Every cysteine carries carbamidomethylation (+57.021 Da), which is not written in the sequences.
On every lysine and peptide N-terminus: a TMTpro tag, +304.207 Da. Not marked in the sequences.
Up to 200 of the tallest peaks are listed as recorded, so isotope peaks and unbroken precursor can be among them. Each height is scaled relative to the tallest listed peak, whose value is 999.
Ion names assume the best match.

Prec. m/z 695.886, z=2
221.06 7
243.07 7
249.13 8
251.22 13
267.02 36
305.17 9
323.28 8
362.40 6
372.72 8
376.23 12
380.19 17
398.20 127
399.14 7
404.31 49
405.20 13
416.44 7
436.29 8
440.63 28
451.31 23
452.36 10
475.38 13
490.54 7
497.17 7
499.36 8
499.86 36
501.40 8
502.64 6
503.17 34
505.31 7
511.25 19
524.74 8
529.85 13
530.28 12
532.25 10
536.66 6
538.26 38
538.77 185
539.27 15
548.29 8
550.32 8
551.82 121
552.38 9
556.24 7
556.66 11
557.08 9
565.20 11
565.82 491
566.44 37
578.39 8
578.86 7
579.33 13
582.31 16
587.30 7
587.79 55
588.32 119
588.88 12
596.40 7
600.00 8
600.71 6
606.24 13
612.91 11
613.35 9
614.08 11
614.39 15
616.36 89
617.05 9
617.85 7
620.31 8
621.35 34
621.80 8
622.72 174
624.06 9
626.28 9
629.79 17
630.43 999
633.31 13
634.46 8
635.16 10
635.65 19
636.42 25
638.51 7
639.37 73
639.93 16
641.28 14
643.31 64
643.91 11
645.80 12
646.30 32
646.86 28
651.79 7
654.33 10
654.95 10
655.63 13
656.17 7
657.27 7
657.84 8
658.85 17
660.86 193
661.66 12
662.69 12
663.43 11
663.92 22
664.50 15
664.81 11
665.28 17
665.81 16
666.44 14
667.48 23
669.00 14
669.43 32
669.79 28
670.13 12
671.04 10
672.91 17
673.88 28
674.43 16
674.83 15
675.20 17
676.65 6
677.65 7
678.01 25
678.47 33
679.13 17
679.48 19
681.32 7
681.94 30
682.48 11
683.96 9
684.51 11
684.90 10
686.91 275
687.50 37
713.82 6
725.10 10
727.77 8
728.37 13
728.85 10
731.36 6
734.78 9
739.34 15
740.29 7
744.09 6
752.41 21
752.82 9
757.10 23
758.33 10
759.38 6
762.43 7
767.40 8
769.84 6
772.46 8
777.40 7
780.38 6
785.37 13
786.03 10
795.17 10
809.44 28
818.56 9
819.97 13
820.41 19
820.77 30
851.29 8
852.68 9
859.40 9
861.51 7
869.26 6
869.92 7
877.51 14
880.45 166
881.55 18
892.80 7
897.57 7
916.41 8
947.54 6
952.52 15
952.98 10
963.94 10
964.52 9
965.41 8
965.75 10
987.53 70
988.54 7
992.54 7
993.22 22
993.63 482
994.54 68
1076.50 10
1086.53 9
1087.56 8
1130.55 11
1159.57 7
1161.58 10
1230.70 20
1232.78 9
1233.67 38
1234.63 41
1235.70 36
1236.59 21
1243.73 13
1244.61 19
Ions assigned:
- y3, 398.20
- y6, 639.37
- y10, 987.53
- b1, 404.31
- b5, 752.41
- b6, 809.44
- b7, 880.45
- b8, 993.63
- b9^2, 565.82
- b10^2, 630.43
- y6-H2O, 621.35
- a4, 667.48
- prec-H2O^2, 686.91
- y3+i, 399.14
- b1+i, 405.20
- b7+i, 881.55
- y10+i, 988.54
- b8+i, 994.54
Match: VAGYGGALHEL (firm)
Formula: C57[13C]7H100N14[15N]2O18
Calculated mass: 1389.7577 Da
Share of listed intensity explained: 47%
Bonds covered: 7 of 10
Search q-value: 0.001
Source protein: Putative reductase (KY5_5288, A0A291QFL4)
Position in protein: 239-249
Organism: Streptomyces formicae
Peptide ends: one end was not made by the enzyme

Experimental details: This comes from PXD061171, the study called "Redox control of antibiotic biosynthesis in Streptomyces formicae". Sample: Streptomyces formicae. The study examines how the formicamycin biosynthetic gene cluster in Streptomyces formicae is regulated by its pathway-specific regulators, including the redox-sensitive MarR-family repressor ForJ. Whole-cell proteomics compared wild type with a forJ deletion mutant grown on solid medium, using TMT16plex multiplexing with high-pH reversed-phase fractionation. Recorded for this sample: material: whole-cell biomass; medium: SFM agar; time: 5 days growth. Protein digestion was performed with trypsin. Instrument and fragmentation method: Orbitrap Eclipse, CID. Fragment masses are of low resolution, good to about 0.5 m/z.